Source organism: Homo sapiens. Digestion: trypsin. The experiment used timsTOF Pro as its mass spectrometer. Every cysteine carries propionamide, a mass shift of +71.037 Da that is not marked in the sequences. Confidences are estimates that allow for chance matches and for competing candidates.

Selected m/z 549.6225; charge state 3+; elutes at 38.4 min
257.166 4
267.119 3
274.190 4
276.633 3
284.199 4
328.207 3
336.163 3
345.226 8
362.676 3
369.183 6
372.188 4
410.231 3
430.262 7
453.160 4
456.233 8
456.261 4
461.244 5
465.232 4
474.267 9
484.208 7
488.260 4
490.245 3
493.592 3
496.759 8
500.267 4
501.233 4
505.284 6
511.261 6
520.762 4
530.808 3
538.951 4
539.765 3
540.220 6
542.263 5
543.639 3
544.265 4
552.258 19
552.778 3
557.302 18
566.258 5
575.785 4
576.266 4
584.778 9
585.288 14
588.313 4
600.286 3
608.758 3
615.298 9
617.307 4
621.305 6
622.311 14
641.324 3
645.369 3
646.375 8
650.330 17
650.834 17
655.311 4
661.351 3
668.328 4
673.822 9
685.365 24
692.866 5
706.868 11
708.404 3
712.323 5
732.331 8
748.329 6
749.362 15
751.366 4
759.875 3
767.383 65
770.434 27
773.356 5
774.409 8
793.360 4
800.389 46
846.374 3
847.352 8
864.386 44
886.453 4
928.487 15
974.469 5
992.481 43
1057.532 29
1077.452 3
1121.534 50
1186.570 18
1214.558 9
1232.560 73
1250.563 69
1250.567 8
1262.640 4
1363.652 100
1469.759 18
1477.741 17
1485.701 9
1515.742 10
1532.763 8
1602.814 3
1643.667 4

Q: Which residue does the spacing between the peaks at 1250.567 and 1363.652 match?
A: The distance between the peaks is 113.085, which fits the residue mass of leucine or isoleucine (L/I), 113.084.

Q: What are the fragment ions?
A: 274.190 y2, 345.226 y3, 474.267 y4, 621.305 y5, 749.362 y6, 864.386 y7, 992.481 y8, 1121.534 y9, 1250.567 y10, 1363.652 y11, 767.383 y13^2, 284.199 b3, 257.166 y2-NH3, 456.261 y4-H2O, 557.302 y5-CH4SO, 685.365 y6-CH4SO, 732.331 y6-NH3, 800.389 y7-CH4SO, 846.374 y7-H2O, 847.352 y7-NH3, 928.487 y8-CH4SO, 974.469 y8-H2O, 1057.532 y9-CH4SO, 552.258 y9-H2O^2, 1186.570 y10-CH4SO, 1232.560 y10-H2O, 673.822 y11-NH3^2, 1469.759 y13-CH4SO, 1515.742 y13-H2O, 372.188 int. KDQ, 501.233 int. EKDQ

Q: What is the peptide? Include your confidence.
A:
- LGLLEEKDQM[+15.9949]EAVR | very strong